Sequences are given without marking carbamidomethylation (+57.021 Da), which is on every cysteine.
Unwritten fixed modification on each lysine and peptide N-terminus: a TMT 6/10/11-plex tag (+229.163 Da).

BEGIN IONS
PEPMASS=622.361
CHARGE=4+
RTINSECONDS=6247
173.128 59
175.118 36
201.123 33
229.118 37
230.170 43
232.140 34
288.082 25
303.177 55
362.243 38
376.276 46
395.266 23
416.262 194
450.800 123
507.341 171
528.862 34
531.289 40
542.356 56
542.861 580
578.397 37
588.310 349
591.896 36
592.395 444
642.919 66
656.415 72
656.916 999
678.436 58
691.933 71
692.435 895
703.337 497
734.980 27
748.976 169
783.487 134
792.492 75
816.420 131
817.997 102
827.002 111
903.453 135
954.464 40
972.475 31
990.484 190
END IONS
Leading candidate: AIEKLAVEALSSLDGDLAGR [0.99]
Mods: only the fixed ones
Monoisotopic mass: 2485.4157 Da
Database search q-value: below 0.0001
Organism: Homo sapiens
Residues whose order the peaks leave open: A1-K4
Annotation: 173.13 (internal LS-CO), 175.12 (y1), 201.12 (internal LS), 229.12 (internal VE), 230.17 (tag ion), 232.14 (y2), 288.08 (internal DGD), 303.18 (y3), 416.26 (y4), 450.80 (b4²⁺), 507.34 (b5²⁺), 531.29 (y5), 542.86 (b6²⁺), 588.31 (y6), 592.40 (b7²⁺), 656.92 (b8²⁺), 692.44 (b9²⁺), 703.34 (y7), 748.98 (b10²⁺), 783.49 (b11-H2O²⁺), 792.49 (b11²⁺), 816.42 (y8), 827.00 (b12-H2O²⁺), 903.45 (y9), 972.48 (y10-H2O), 990.48 (y10)

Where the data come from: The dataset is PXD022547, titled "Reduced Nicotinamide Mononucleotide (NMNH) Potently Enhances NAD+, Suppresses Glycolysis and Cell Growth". Species sampled: Homo sapiens. The sample: material: cultured cells. The proteins were cleaved with trypsin. Data were collected with HCD fragmentation on Orbitrap Fusion Lumos.